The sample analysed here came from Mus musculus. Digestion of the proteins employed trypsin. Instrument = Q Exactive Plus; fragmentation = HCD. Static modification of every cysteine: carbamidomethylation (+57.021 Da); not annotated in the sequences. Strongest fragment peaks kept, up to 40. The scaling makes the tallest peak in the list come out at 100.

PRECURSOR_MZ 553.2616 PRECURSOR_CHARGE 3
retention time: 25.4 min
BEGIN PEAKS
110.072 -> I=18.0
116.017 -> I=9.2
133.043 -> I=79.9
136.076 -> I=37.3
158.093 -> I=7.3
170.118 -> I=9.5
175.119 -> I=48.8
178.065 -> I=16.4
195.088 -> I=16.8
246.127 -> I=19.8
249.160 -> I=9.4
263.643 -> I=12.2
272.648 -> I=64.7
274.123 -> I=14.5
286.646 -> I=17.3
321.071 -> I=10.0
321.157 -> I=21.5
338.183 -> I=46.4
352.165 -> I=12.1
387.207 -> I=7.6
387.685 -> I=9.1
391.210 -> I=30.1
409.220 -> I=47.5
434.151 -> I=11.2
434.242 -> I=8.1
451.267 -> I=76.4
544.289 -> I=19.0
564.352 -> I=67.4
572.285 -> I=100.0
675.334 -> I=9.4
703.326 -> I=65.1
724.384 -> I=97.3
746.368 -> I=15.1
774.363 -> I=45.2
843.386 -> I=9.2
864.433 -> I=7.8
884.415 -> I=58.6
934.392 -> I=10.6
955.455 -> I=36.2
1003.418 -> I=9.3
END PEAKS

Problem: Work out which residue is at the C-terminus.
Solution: Arginine, symbol R.

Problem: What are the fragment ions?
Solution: 175.119 [y1+]; 338.183 [y2+]; 451.267 [y3+]; 564.352 [y4+]; 724.384 [y5+]; 884.415 [y6+]; 955.455 [y7+]; 195.088 [b2+]; 409.220 [b3+]; 572.285 [b4+]; 286.646 [b4++]; 703.326 [b5+]; 352.165 [b5++]; 774.363 [b6+]; 387.685 [b6++]; 934.392 [b7+]; 158.093 [y1-NH3+]; 321.157 [y2-NH3+]; 434.242 [y3-NH3+]; 391.210 [b3-H2O+]; 544.289 [a4+]; 675.334 [a5+]; 746.368 [a6+]; 246.127 [CL-CO internal]; 274.123 [CL internal]; 321.071 [CC internal]; 387.207 [CLL internal]; 434.151 [CCL internal]; 110.072 [immonium H]; 133.043 [immonium C(cam)]; 136.076 [immonium Y]

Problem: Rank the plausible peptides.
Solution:
1. HGK[+86.0368]YMACCLLYR (0.90)

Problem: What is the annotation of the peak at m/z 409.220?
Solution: Identity of m/z 409.220: b3+ - the first 3 residues (HGK), charge 1+.

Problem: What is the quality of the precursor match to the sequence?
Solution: Expected m/z 553.2598; deviation +3.3 ppm.